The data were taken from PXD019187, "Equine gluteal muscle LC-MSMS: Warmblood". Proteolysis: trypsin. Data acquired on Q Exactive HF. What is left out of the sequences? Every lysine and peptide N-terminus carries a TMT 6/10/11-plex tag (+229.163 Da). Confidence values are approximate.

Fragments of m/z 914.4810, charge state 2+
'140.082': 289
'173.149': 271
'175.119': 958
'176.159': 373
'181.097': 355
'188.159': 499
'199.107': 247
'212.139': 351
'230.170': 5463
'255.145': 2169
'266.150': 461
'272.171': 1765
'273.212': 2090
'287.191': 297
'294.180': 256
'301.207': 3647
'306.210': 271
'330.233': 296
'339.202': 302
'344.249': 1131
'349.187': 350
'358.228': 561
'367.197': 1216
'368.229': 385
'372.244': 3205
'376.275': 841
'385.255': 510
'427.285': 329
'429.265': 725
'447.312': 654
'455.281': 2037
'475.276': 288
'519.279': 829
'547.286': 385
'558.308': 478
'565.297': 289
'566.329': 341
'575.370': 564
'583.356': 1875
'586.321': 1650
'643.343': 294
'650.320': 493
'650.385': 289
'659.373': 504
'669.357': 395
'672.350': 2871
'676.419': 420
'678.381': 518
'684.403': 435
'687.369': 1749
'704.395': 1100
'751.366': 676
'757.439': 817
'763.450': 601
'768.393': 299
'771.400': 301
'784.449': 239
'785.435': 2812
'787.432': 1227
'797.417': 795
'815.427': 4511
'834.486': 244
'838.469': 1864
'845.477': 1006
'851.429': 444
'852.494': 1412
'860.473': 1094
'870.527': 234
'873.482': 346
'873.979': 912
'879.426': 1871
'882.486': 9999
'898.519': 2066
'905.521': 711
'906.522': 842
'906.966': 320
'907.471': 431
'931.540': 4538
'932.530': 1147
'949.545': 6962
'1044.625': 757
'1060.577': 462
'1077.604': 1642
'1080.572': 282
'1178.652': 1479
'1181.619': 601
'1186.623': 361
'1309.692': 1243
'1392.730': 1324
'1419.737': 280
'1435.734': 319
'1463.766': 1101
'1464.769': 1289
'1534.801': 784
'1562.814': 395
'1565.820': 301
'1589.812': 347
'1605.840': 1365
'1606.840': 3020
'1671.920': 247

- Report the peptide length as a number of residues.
  The peptide has 15 residues.

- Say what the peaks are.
  175.12: y1; 272.17: y2; 385.26: y3; 583.36: y5; 684.40: y6; 852.49: y8; 949.55: y9; 475.28: y9^2+; 1077.60: y10; 1178.65: y11; 1309.69: y12; 301.21: b1; 372.24: b2; 519.28: b3; 650.32: b4; 751.37: b5; 879.43: b6; 255.15: y2-17; 368.23: y3-17; 566.33: y5-17; 834.49: y8-18; 931.54: y9-18; 1060.58: y10-17; 1392.73: y13-64; 1463.77: y14-64; 455.28: b3-64; 586.32: b4-64; 687.37: b5-64; 815.43: b6-64; 1080.57: b9-64; 1181.62: b10-64; 273.21: a1; 344.25: a2; 851.43: a6; 882.49: precursor-64^2+; 266.15: internal PPA; 367.20: internal PPAT; 565.30: internal PPATPT; 230.17: tag ion; 932.53: y9-18 13C; 1464.77: y14-64 13C

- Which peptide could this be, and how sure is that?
  AAM[Oxidation]MTQPPATPTLPR
Confidence: 99%

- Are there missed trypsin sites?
  No, none.

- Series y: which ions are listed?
  y1, y2, y3, y5, y6, y8, y9, y10, y11 and y12.

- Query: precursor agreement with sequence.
  From the calculated m/z, 914.4866, an error of -6.1 ppm follows.

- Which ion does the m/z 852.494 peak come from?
  The peak at m/z 852.494 is assigned to y8, which represents the last 8 residues (PATPTLPR), charge 1+.